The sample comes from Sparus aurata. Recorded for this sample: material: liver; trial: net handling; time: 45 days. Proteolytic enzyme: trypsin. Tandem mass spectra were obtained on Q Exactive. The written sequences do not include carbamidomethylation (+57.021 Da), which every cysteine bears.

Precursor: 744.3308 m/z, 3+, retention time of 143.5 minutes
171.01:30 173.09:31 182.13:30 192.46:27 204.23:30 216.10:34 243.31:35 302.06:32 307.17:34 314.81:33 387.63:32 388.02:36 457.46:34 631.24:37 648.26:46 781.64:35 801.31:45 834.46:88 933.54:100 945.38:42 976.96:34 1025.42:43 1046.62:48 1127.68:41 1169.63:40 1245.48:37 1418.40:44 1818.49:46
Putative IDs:
1. QAFDDAIAELDQLCEDSYK | 60%
2. none of these | 40%
Neutral mass: 2229.971 Da
Identified fragments:
- y6, 801.31
- b6, 648.26
- y8-NH3, 1025.42
- b6-NH3, 631.24